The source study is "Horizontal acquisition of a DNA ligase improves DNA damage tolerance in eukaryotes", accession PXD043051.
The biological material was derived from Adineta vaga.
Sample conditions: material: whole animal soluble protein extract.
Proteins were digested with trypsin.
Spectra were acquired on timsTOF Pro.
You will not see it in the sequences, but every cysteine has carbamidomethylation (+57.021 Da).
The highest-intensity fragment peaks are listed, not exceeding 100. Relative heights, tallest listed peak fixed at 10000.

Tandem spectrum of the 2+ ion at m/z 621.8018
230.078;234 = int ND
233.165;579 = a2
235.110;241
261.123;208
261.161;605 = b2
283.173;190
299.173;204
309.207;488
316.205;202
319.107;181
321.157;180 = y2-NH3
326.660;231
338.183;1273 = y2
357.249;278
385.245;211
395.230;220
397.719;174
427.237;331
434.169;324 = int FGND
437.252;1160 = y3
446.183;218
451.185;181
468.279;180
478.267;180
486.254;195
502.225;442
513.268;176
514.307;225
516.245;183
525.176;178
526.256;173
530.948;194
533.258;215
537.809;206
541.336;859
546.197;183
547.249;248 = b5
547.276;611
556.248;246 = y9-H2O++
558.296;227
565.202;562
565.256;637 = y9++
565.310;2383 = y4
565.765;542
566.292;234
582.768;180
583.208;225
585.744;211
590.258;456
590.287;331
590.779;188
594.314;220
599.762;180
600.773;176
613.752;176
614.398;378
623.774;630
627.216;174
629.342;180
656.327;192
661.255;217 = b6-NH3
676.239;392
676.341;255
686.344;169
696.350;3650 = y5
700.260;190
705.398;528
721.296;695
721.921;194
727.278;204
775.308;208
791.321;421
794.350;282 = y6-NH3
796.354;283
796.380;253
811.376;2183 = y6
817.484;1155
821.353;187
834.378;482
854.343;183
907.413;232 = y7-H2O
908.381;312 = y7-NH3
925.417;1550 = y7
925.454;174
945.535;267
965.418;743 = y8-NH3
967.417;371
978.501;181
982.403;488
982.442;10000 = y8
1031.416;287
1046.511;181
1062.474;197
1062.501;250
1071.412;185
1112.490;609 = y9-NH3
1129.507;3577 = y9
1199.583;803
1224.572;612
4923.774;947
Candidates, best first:
* LFGNDMQVYR | 99%
PTMs: none; Calculated monoisotopic mass: 1241.5863 Da; Bonds covered: 8 of 9; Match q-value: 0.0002; Precursor neutral mass: 1241.589 Da